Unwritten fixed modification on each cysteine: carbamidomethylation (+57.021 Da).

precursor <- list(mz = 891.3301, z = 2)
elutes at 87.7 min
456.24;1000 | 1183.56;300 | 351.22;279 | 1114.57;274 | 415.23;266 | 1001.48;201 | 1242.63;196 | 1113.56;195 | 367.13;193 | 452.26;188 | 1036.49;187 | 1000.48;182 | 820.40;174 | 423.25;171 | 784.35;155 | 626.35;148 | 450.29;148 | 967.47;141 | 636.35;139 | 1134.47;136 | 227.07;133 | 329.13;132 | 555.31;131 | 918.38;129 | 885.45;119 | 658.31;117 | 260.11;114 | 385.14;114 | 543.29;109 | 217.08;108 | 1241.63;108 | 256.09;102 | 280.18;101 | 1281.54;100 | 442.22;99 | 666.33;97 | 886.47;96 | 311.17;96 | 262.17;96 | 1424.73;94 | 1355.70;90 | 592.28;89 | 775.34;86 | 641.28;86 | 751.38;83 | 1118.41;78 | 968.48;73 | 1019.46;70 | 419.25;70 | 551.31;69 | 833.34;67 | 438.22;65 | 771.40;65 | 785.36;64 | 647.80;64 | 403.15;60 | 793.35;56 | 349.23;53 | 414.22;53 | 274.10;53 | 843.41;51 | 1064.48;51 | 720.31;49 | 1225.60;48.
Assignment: EGSEFS(ph)FS(ph)DGEVAEK(+4) (near certain)
Modifications: phosphorylation on S6, phosphorylation on S8 and a SILAC label on K15; Molecular formula: C69H98[2H]4N16O35P2; Theoretical neutral mass: 1780.6420 Da; Precursor mass error: +2.1 ppm; Bonds covered: 8 of 14; Protein: Serine/threonine-protein kinase RIO2 (RIOK2, Q9BVS4); Residues: 330-344; Species: Homo sapiens; Residues the ladder does not order: E1-S3, F5-F7, G10-E11, E14-K15
Identified fragments:
456.24;1000 (unknown) | 1183.56;300 (unknown) | 351.22;279 (y3) | 1114.57;274 (unknown) | 415.23;266 (unknown) | 1001.48;201 (unknown) | 1242.63;196 (unknown) | 1113.56;195 (unknown) | 367.13;193 (unknown) | 452.26;188 (unknown) | 1036.49;187 (unknown) | 1000.48;182 (unknown) | 820.40;174 (y8-H3PO4) | 423.25;171 (unknown) | 784.35;155 (unknown) | 626.35;148 (unknown) | 450.29;148 (y4) | 967.47;141 (y9-H3PO4) | 636.35;139 (y6) | 1134.47;136 (y10-H3PO4) | 227.07;133 (unknown) | 329.13;132 (unknown) | 555.31;131 (unknown) | 918.38;129 (y8) | 885.45;119 (unknown) | 658.31;117 (unknown) | 260.11;114 (unknown) | 385.14;114 (b4-H2O) | 543.29;109 (unknown) | 217.08;108 (unknown) | 1241.63;108 (unknown) | 256.09;102 (b3-H2O) | 280.18;101 (y2) | 1281.54;100 (y11-H3PO4) | 442.22;99 (unknown) | 666.33;97 (unknown) | 886.47;96 (unknown) | 311.17;96 (unknown) | 262.17;96 (y2-H2O) | 1424.73;94 (unknown) | 1355.70;90 (unknown) | 592.28;89 (unknown) | 775.34;86 (unknown) | 641.28;86 (y11-H3PO4^2+) | 751.38;83 (y7) | 1118.41;78 (unknown) | 968.48;73 (unknown) | 1019.46;70 (unknown) | 419.25;70 (unknown) | 551.31;69 (unknown) | 833.34;67 (unknown) | 438.22;65 (unknown) | 771.40;65 (unknown) | 785.36;64 (unknown) | 647.80;64 (unknown) | 403.15;60 (b4) | 793.35;56 (unknown) | 349.23;53 (unknown) | 414.22;53 (unknown) | 274.10;53 (b3) | 843.41;51 (unknown) | 1064.48;51 (unknown) | 720.31;49 (unknown) | 1225.60;48 (unknown).

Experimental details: Species of origin: Homo sapiens. Recorded for this sample: strain: Jurkat (CD22BBz CAR clone) co-incubated with NALM6; material: cells; time: 15 min co-incubation; extract: phosphopeptides (TiO2 and Fe-NTA enrichment); fraction: high pH fraction 6. Digestion protease: trypsin. The instrument in this experiment was Q Exactive HF-X; ions were fragmented by HCD.